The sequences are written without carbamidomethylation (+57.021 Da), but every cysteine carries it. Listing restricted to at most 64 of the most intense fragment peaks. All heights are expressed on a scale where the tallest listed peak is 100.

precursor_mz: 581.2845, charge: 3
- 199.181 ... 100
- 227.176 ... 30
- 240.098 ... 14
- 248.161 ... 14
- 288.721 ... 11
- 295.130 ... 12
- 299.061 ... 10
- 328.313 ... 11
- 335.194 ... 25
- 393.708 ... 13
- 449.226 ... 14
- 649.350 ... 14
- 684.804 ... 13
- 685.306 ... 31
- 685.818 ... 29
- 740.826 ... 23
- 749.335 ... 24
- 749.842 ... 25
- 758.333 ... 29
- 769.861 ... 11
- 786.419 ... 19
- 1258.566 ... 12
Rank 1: LLEQNNDEHNSLSTK
Probability: 90%
Calculated monoisotopic mass: 1740.8279 Da | Share of listed intensity explained: 75% | Backbone bonds with an ion: 6 of 14 | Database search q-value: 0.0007
Fragment ions:
199.181: a2+
227.176: b2+
248.161: y2+
335.194: y3+
393.708: y7++
449.226: y8-H2O++
649.350: y6+
684.804: y12-H2O++
685.306: y12-NH3++
749.335: y13-H2O++
749.842: y13-H2O++ M+1
758.333: y13++
786.419: y7+
1258.566: y11+

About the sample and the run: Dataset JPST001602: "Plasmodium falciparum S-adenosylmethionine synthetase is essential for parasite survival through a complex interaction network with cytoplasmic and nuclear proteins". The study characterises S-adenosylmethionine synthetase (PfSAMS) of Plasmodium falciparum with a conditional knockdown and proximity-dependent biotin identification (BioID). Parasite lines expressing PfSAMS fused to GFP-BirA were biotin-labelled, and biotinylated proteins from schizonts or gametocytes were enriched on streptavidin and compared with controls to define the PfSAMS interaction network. The sample: organism: Plasmodium falciparum; strain: NF54; extract: streptavidin pull-down of biotinylated proteins; method: nanoLC-MS/MS Orbitrap Exploris 480 DDA positive mode. Enzyme used for proteolysis: trypsin. These are HCD spectra.